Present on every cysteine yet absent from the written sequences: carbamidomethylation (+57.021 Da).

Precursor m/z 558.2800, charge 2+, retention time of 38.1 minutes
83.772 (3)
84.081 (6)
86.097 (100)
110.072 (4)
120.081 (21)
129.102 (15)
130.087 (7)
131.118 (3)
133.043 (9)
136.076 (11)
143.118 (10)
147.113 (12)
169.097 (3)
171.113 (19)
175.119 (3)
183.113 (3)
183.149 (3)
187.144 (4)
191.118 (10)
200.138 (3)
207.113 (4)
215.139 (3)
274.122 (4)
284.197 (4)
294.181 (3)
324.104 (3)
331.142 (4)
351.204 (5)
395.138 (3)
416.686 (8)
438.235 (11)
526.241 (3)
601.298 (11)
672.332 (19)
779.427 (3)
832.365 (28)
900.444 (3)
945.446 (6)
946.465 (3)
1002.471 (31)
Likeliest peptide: IGLCAYSGFK - 99%
Monoisotopic mass: 1114.5481 Da
Intensity explained: 85%
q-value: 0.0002
Protein's organism: Psylliodes chrysocephalus
Residues whose order the peaks leave open: none
Annotation:
147.11 y1
294.18 y2
351.20 y3
438.24 y4
601.30 y5
672.33 y6
832.37 y7
416.69 y7^2
945.45 y8
1002.47 y9
171.11 b2
284.20 b3
129.10 y1-18
130.09 y1-17
143.12 a2
274.12 int(LC)
331.14 int(GLC)
395.14 int(CAY)
84.08 imm(K-17)
86.10 imm(L/I)
120.08 imm(F)
133.04 imm(C(cam))
136.08 imm(Y)

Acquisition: Taxon: Psylliodes chrysocephalus. Peptides were produced with trypsin as the protease. Run on Q Exactive, fragmented with HCD.